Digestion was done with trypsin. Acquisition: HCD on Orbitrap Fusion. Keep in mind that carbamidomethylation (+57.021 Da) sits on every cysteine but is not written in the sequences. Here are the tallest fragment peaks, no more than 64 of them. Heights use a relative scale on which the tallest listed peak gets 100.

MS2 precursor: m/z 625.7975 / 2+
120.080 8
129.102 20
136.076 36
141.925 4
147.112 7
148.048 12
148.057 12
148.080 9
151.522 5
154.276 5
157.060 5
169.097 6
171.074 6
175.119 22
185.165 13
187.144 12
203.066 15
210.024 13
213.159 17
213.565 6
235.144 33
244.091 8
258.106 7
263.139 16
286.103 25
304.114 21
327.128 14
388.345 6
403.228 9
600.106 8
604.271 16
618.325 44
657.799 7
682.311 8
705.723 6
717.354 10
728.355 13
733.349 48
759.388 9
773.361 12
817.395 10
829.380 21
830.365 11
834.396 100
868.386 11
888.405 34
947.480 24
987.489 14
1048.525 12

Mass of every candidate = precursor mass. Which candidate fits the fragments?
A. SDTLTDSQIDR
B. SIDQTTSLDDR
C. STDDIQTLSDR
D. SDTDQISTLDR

A.

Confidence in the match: 99%
Labelled peaks: {"y1+": 175.119, "b2+": 203.066, "b3-H2O+": 286.103, "b3+": 304.114, "y3+": 403.228, "y5+": 618.325, "y6+": 733.349, "y7+": 834.396, "y8+": 947.480, "y9+": 1048.525}